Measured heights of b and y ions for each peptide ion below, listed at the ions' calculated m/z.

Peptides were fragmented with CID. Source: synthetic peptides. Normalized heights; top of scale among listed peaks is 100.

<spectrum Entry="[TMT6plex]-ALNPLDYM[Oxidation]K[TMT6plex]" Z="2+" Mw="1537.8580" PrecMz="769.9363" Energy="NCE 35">
<MZ>301.207 414.291 528.334 686.374 738.471 853.498 1011.538 1125.581</MZ>
<int>1 2 4 7 100 9 3 1</int>
<annotation>"b1" "b2" "b3" "y3" "b5" "b6" "y6" "y7"</annotation>
</spectrum>

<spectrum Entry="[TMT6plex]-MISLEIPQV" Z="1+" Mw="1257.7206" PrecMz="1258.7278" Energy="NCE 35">
<MZ>474.295 561.327 674.411 803.453 916.538 1013.590 1141.649</MZ>
<int>3 4 6 65 100 2 5</int>
<annotation>"b2" "b3" "b4" "b5" "b6" "b7" "b8"</annotation>
</spectrum>

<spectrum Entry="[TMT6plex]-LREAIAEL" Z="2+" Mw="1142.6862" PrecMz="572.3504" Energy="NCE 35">
<MZ>343.254 350.221 406.763 442.282 499.355 506.803 516.303 628.398 699.435 801.446 812.519 883.556 1012.599</MZ>
<int>1 5 7 22 2 63 100 2 2 2 7 8 4</int>
<annotation>"b1" "b4++" "b5++" "b6++" "b2" "b7++" "y5" "b3" "b4" "y7" "b5" "b6" "b7"</annotation>
</spectrum>